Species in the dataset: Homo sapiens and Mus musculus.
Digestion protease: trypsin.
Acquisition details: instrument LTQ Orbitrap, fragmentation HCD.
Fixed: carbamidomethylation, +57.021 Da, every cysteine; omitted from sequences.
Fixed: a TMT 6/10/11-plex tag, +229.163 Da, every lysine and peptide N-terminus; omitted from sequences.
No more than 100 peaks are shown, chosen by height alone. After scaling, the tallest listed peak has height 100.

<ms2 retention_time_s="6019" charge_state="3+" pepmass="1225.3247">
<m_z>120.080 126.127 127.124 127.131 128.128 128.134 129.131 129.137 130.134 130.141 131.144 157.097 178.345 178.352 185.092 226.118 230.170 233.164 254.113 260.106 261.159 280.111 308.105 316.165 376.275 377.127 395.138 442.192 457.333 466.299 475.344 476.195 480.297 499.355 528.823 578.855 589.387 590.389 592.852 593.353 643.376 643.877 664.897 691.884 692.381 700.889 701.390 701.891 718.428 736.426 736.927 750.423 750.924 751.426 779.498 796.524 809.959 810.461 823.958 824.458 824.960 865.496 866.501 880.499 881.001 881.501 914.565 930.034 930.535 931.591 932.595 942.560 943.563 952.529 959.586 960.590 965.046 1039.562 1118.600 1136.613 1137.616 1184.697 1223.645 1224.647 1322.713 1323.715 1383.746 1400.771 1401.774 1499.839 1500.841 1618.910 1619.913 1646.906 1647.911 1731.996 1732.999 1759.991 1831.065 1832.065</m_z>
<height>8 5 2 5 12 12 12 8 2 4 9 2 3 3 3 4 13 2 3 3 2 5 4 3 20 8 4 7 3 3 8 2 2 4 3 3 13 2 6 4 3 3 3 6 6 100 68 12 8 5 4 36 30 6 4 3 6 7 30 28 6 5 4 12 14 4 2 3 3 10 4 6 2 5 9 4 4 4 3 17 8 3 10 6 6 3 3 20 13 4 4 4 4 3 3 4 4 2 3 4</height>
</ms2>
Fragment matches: [(376.28, "y1"), (475.34, "y2"), (589.39, "y3"), (718.43, "y4"), (865.50, "y5"), (952.53, "y6"), (1039.56, "y7"), (1136.61, "y8"), (1223.65, "y9"), (1322.71, "y10"), (499.36, "b2"), (796.52, "b5"), (959.59, "b6"), (480.30, "b6²⁺"), (528.82, "b7²⁺"), (1184.70, "b8"), (592.85, "b8²⁺"), (643.38, "b9²⁺"), (1400.77, "b10"), (700.89, "b10²⁺"), (1499.84, "b11"), (750.42, "b11²⁺"), (1646.91, "b12"), (823.96, "b12²⁺"), (1759.99, "b13"), (880.50, "b13²⁺"), (930.03, "b14²⁺"), (457.33, "y2-H2O"), (1118.60, "y8-H2O"), (779.50, "b5-NH3"), (942.56, "b6-NH3"), (1383.75, "b10-NH3"), (691.88, "b10-H2O²⁺"), (692.38, "b10-NH3²⁺"), (931.59, "a6"), (1618.91, "a12"), (1732.00, "a13"), (157.10, "internal-SP-CO"), (185.09, "internal-SP"), (226.12, "internal-PQ"), (233.16, "internal-FL-CO"), (260.11, "internal-VC"), (261.16, "internal-FL"), (280.11, "internal-CF-CO"), (308.11, "internal-CF"), (377.13, "internal-CFS-H2O"), (395.14, "internal-CFS"), (442.19, "internal-PQTD"), (120.08, "immonium F"), (230.17, "whole tag"), (126.13, "reporter ion"), (127.12, "reporter ion"), (127.13, "reporter ion"), (128.13, "reporter ion"), (128.13, "reporter ion"), (129.13, "reporter ion"), (129.14, "reporter ion"), (130.13, "reporter ion"), (130.14, "reporter ion"), (131.14, "reporter ion"), (590.39, "y3 13C"), (593.35, "b8²⁺ 13C"), (643.88, "b9²⁺ 13C"), (701.39, "b10²⁺ 13C"), (701.89, "b10²⁺ 13C2"), (750.92, "b11²⁺ 13C"), (751.43, "b11²⁺ 13C2"), (824.46, "b12²⁺ 13C"), (824.96, "b12²⁺ 13C2"), (866.50, "y5 13C"), (881.00, "b13²⁺ 13C"), (881.50, "b13²⁺ 13C2"), (930.54, "b14²⁺ 13C"), (932.60, "a6 13C"), (943.56, "b6-NH3 13C"), (960.59, "b6 13C"), (1137.62, "y8 13C"), (1224.65, "y9 13C"), (1323.72, "y10 13C"), (1401.77, "b10 13C"), (1500.84, "b11 13C"), (1619.91, "a12 13C"), (1647.91, "b12 13C"), (1733.00, "a13 13C")]
Peptide: LRPLSYPQTDVFLVCFSVVSPSSFENVK
Match confidence: very high
Alternative assignments: n/a
Modifications: only the fixed ones
Molecular formula: C164[13C]8H267N37[15N]2O47S
Calculated mass: 3672.9631 Da
Error: -3.0 ppm
Intensity explained: 93%
Residues the ladder does not order: L1-R2, P3-S5, C15-V18